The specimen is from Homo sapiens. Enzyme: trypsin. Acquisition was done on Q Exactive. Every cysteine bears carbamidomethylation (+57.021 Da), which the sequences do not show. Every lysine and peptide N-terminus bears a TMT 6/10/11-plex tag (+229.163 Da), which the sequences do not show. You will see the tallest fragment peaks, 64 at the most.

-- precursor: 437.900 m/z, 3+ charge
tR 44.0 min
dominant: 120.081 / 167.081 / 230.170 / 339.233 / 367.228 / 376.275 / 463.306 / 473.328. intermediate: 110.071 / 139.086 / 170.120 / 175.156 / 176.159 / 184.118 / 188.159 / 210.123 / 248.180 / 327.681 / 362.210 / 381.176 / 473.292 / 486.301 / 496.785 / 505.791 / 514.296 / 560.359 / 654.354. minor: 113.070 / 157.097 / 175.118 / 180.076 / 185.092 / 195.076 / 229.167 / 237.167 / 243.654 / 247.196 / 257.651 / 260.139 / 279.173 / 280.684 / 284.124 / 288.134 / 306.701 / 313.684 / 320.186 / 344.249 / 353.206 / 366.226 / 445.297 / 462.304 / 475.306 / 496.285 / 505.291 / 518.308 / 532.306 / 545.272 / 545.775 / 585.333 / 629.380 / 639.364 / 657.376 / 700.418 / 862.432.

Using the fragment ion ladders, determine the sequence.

The 3+ precursor at m/z 437.900 corresponds to a neutral mass of 1310.678 Da.

Take water plus a proton (19.018) as the start and read the y series from the C-terminus:
y1 376.275: +357.257 = K(+229.16)
y2 463.306: +87.031 = S
y3 560.359: +97.053 = P
From: last y ion; to: whole peptide (MH+); difference: 751.33 = an unassigned stretch

b ions, from the N-terminus, starting at a proton (1.007):
b1 367.228: +366.221 = H with the terminal +229.16
b2 514.296: +147.068 = F
b3 585.333: +71.037 = A

b 585.333 plus y 560.359 differs from the neutral mass plus two protons by 167.00 = S(+79.97)

The peptide in the match is HFAS[+79.9663]PSK, at 1310.679 Da by calculation.

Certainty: near certain, 99%
Labelled peaks: immonium F at 120.08 | b1 at 367.23 | whole tag at 230.17 | y2 at 463.31 | y1 at 376.28 | a1 at 339.23 | PS-H2O internal at 167.08 | b2 at 514.30 | b4-H3PO4 at 654.35 | y3 at 560.36 | b4-H3PO4 2+ at 327.68 | a2 at 486.30 | b1 2+ at 184.12 | immonium H at 110.07 | b2 2+ at 257.65 | b2-H2O at 496.29 | y2-H2O at 445.30 | y3 2+ at 280.68 | y5-H3PO4 at 700.42 | b3 at 585.33 | y4-H3PO4 at 629.38 | PS internal at 185.09 | PS-CO internal at 157.10